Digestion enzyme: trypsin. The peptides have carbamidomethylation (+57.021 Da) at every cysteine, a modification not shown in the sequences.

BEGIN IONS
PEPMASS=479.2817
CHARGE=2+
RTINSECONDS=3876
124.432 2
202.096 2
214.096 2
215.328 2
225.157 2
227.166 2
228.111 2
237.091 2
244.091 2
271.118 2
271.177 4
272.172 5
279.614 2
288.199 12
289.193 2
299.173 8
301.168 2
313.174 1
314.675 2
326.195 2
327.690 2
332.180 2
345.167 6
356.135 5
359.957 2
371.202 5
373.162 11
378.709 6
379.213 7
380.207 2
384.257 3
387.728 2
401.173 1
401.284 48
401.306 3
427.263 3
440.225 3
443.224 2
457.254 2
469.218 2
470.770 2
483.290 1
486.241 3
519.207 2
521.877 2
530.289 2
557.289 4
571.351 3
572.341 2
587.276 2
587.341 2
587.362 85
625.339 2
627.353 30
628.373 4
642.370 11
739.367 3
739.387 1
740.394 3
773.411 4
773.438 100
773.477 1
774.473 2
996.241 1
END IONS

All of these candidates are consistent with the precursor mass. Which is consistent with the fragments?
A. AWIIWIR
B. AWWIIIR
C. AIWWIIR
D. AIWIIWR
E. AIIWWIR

Answer: C
Matched ions (b and y): 3 for A, 3 for B, 6 for C, 3 for D and 2 for E.

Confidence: probable
Assigned peaks:
mz,ion
271.177,y2-NH3
288.199,y2
345.167,internal WW-CO
371.202,b3
373.162,internal WW
378.709,y5-NH3++
384.257,y3-NH3
401.284,y3
470.770,precursor-NH3++
557.289,b4
587.362,y4
773.438,y5